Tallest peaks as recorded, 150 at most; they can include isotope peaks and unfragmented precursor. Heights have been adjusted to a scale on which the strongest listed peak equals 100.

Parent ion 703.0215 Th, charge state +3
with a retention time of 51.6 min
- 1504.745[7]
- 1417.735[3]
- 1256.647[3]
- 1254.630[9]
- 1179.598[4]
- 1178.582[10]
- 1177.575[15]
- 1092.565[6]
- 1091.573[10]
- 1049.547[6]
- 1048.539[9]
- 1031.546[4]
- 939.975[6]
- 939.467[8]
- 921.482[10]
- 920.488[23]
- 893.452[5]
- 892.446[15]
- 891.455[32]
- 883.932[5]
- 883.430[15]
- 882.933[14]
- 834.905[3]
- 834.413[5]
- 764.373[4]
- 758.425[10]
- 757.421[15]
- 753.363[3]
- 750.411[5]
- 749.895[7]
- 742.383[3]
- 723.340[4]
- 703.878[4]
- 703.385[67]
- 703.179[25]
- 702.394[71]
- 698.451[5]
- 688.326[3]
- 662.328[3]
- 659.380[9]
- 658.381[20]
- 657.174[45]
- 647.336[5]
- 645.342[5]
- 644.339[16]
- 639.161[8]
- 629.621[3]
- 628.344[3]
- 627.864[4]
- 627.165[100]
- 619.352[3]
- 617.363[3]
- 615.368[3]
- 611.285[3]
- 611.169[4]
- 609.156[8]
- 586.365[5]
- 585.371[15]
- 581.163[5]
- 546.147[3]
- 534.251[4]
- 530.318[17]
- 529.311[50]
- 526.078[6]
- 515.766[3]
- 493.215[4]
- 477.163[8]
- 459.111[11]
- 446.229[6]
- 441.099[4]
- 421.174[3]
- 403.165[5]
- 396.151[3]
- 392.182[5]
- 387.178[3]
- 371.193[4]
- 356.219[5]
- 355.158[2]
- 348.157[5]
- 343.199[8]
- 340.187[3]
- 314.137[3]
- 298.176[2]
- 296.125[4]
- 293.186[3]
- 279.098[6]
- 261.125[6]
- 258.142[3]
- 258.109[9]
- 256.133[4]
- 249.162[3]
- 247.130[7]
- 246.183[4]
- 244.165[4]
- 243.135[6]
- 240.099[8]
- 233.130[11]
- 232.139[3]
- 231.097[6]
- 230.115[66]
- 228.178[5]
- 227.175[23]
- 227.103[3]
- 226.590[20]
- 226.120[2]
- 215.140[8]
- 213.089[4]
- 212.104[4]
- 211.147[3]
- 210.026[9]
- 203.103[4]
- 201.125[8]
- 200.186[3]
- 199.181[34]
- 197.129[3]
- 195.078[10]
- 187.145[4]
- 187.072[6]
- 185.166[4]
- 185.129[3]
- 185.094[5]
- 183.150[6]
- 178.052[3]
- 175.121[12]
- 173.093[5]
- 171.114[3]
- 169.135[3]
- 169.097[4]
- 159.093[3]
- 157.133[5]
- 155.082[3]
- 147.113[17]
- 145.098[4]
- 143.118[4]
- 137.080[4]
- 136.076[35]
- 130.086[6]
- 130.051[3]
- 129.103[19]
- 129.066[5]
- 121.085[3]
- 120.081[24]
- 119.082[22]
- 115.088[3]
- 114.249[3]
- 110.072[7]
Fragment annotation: 147.113 (y1), 647.336 (y5), 891.455 (y7), 446.229 (y7++), 1091.573 (y9), 1254.630 (y10), 1504.745 (y12), 834.413 (y13++), 882.933 (y14++), 939.467 (y15++), 230.115 (b2), 343.199 (b3), 129.103 (y1-H2O), 130.086 (y1-NH3), 212.104 (b2-H2O), 213.089 (b2-NH3), 298.176 (int. SLP), 348.157 (int. PYS), 120.081 (Imm-F), 136.076 (Imm-Y), 121.085 (Imm-F M+1), 137.080 (Imm-Y M+1), 883.430 (y14++ M+1), 883.932 (y14++ M+2), 939.975 (y15++ M+1)
Plausible peptides:
  TQLPYSYYSLPFC(cam)RPSK (very strong, 99%)
Monoisotopic mass: 2106.0244 Da | Mass error: +8.6 ppm | Share of listed intensity explained: 23% | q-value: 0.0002 | Observed mass: 2106.043 Da
Likely interfering peptide: LLEQYLDPSAVR, charge 2, m/z 702.39; its peaks: 175.121 (y1), 227.175 (b2), 356.219 (b3), 529.311 (y5), 644.339 (y6), 757.421 (y7), 920.488 (y8)

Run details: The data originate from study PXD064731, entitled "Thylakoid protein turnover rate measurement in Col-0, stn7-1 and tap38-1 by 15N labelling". Sample source (organism): Arabidopsis thaliana. The sample: strain: Col-0; genotype: wild type; treatment: 15N metabolic labelling. For digestion, trypsin was used. Note that the data were acquired on Orbitrap Exploris 240 with HCD fragmentation.